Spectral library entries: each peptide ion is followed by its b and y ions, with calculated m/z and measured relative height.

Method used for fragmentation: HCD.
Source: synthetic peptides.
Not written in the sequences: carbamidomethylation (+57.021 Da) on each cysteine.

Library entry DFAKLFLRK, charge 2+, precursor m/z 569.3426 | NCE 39
(875.583,30) "y7",(804.545,35) "y6",(722.387,2) "b6",(676.450,100) "y5",(575.319,7) "b5",
(563.366,52) "y4",(511.829,8) "y8(2+)",(496.290,3) "b8(2+)",(462.235,2) "b4",(438.295,11) "y7(2+)",
(416.298,11) "y3",(402.776,13) "y6(2+)",(338.729,4) "y5(2+)",(334.140,6) "b3",(303.214,6) "y2",
(263.103,48) "b2",(147.113,8) "y1"

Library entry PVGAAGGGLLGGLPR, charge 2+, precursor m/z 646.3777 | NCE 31
(1194.695,14) "y14",(1095.627,100) "y13",(1038.605,15) "y12",(1020.584,2) "b13",(967.568,54) "y11",
(896.531,67) "y10",(839.510,21) "y9",(793.457,3) "b10",(782.488,9) "y8",(725.467,3) "y7",
(680.373,3) "b9",(612.383,10) "y6",(597.851,3) "y14(2+)",(510.267,1) "b7",(499.299,15) "y5",
(453.246,3) "b6",(442.277,3) "y4",(396.224,12) "b5",(325.187,25) "b4",(272.172,10) "y2",
(254.150,24) "b3",(197.128,29) "b2",(175.119,3) "y1"

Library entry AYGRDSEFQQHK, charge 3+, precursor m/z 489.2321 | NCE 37
(1054.459,3) "b9",(926.400,7) "b8",(903.432,7) "y7",(779.332,62) "b7",(697.826,45) "y11(2+)",
(687.357,28) "y5",(650.289,17) "b6",(616.294,79) "y10(2+)",(563.257,14) "b5",(540.289,17) "y4",
(448.230,7) "b4",(412.230,14) "y3",(344.182,10) "y5(2+)",(284.172,100) "y2",(235.108,14) "b2",
(147.113,41) "y1"

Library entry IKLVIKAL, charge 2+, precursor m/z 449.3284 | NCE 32
(766.555,3) "b7",(695.518,1) "b6",(656.471,66) "y6",(567.423,7) "b5",(543.386,30) "y5",
(454.339,28) "b4",(444.318,38) "y4",(392.786,57) "y7(2+)",(383.781,3) "b7(2+)",(355.270,20) "b3",
(331.234,71) "y3",(242.186,100) "b2",(203.139,14) "y2",(132.102,19) "y1"